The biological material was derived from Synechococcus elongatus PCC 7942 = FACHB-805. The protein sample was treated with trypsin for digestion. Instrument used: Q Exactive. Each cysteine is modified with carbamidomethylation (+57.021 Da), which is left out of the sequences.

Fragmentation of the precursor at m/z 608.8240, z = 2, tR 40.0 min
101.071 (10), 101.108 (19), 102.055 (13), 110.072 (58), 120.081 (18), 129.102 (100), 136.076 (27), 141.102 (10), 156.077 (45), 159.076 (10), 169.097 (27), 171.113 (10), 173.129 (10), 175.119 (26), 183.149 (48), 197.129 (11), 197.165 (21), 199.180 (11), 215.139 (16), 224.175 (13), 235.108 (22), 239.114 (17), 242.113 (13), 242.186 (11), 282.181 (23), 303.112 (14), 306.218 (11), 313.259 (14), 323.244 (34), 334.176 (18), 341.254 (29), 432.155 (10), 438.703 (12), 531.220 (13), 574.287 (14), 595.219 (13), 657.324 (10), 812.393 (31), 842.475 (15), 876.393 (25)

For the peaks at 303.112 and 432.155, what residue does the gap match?
The gap amounts to 129.043; the matching residue is glutamate (E) at residue mass 129.043.

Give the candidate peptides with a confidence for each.
KLVPAIYEM(+15.99)H
Confidence: high, 99%

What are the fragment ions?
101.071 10 ?
101.108 19 a1
102.055 13 immonium E
110.072 58 immonium H
120.081 18 ?
129.102 100 ?
136.076 27 immonium Y
141.102 10 ?
156.077 45 y1
159.076 10 ?
169.097 27 ?
171.113 10 ?
173.129 10 ?
175.119 26 ?
183.149 48 ?
197.129 11 ?
197.165 21 ?
199.180 11 ?
215.139 16 ?
224.175 13 b2-H2O
235.108 22 ?
239.114 17 y2-CH4SO
242.113 13 ?
242.186 11 b2
282.181 23 int(PAI)
303.112 14 y2
306.218 11 ?
313.259 14 a3
323.244 34 b3-H2O
334.176 18 ?
341.254 29 b3
432.155 10 y3
438.703 12 y7^2
531.220 13 y4-CH4SO
574.287 14 int(PAIYE)
595.219 13 y4
657.324 10 ?
812.393 31 y7-CH4SO
842.475 15 ?
876.393 25 y7

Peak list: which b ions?
b2 and b3.

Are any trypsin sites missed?
missed=1; after K1.

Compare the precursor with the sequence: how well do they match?
The computed m/z is 608.8234; the error is therefore +1.0 ppm.